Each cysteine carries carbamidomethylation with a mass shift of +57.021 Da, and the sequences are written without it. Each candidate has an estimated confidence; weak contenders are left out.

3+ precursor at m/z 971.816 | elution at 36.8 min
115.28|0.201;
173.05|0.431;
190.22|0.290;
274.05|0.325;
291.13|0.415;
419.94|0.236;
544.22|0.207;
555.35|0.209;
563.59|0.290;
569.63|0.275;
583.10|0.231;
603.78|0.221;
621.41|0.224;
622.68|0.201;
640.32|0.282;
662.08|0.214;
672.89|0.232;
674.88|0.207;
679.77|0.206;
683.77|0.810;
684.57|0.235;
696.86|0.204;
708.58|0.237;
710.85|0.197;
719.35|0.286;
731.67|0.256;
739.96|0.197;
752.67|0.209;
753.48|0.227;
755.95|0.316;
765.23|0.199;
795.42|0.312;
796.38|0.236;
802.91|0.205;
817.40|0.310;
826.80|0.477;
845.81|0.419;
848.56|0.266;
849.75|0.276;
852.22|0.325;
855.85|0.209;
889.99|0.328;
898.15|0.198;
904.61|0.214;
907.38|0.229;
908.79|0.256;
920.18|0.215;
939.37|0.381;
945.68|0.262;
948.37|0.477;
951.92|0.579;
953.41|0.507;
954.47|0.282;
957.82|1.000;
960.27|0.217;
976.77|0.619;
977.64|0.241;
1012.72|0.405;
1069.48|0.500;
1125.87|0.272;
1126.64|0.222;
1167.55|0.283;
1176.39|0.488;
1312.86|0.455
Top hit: no peptide assigned

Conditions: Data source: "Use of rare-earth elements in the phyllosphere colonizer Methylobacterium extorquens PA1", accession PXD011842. The sample material stems from Methylorubrum extorquens PA1. Protease used: trypsin. The instrument was Orbitrap Fusion, and the fragmentation method was HCD. MS2 resolution: low (0.5 m/z tolerance).